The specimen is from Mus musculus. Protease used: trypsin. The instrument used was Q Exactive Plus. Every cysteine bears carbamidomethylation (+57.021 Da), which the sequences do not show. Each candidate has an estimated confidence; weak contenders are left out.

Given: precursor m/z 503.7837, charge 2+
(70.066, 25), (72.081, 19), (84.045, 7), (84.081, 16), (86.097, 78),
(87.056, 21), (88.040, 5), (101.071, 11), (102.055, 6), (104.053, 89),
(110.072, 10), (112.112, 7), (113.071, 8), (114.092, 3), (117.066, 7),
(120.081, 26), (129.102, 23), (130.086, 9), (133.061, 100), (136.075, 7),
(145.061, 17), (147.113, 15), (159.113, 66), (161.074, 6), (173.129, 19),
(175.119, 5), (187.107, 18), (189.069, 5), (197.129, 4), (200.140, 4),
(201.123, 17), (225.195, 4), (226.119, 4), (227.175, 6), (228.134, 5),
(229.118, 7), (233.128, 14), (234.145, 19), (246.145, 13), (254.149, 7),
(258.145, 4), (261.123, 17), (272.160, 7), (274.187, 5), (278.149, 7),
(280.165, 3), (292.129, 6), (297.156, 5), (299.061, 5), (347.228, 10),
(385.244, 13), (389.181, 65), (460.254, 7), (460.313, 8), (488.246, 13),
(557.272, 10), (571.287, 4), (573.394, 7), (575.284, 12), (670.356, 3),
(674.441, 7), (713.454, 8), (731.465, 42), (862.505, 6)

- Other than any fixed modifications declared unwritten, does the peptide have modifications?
  Modifications to report: none.

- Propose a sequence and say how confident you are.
  SGMGTLLISK
Assignment confidence: very high, 99%

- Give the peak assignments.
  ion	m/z
imm M	104.053
imm L/I	86.097
y7	731.465
y1-H2O	129.102
y2	234.145
b2	145.061
imm K-NH3	84.081
y1	147.113
internal GTLL	385.244
y3	347.228
y1-NH3	130.086
y4	460.313
y7-H2O	713.454
internal GTL	272.160
y5	573.394
internal GTL-H2O	254.149
y6	674.441
a2	117.066
y8	862.505